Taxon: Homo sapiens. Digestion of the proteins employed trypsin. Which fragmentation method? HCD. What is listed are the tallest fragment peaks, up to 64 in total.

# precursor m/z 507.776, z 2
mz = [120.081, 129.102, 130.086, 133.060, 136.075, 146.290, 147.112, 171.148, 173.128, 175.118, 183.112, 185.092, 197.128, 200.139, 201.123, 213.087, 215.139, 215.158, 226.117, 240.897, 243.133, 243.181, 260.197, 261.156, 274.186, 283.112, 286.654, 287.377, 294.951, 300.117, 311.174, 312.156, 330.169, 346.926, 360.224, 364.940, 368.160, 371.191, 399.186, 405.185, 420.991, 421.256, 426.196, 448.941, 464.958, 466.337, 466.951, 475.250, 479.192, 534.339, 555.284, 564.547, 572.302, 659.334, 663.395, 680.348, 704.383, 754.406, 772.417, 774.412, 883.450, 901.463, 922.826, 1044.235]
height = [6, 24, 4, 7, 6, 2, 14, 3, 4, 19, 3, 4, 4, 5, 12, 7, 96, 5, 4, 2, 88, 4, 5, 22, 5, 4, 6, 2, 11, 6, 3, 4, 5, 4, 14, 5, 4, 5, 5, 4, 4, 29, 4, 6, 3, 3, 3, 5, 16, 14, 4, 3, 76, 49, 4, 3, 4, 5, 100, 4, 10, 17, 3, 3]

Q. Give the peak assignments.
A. y1 +K = 147.112, y2 +N = 261.156, y3 +V = 360.224, y4 +D = 475.250, y5 +P = 572.302, y5²⁺ = 286.654, y6 +S = 659.334, y6²⁺ = 330.169, y7 +L = 772.417, y8 +E = 901.463, b2 +LE = 243.133, y1-H2O = 129.102, y1-NH3 = 130.086, y8-H2O = 883.450, a2 = 215.139, internal LS-CO = 173.128, internal LS-H2O = 183.112, internal SP = 185.092, internal LS = 201.123, internal PD = 213.087, internal SPD = 300.117, internal PDV = 312.156, internal SPDV = 399.186, internal PDVN = 426.196

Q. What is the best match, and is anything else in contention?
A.
- LELSPDVNK (confident)